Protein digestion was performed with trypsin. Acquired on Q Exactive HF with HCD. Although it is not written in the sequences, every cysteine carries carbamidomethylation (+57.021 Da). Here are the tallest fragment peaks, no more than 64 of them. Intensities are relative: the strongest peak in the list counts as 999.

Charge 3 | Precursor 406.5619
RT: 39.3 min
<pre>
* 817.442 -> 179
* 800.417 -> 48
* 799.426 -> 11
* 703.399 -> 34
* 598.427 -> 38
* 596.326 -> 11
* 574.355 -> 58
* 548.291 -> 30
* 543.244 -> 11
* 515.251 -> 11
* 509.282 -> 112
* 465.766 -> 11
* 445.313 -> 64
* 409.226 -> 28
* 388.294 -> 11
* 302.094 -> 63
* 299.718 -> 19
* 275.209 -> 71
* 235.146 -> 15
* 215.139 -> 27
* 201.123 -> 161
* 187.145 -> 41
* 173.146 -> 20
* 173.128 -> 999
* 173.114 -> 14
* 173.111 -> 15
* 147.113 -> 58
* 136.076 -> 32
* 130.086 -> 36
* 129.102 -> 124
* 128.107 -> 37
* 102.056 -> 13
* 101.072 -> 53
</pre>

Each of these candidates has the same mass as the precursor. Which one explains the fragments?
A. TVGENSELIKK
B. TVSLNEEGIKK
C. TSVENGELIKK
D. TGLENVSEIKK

TVSLNEEGIKK, option B.

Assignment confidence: 99%
Ions assigned:
- 102.06: imm E
- 129.10: y1-18
- 130.09: y1-17
- 147.11: y1
- 173.13: a2
- 201.12: b2
- 275.21: y2
- 388.29: y3
- 409.23: y7(2+)
- 445.31: y4
- 465.77: y8(2+)
- 509.28: y9(2+)
- 574.36: y5
- 703.40: y6
- 799.43: y7-18
- 800.42: y7-17
- 817.44: y7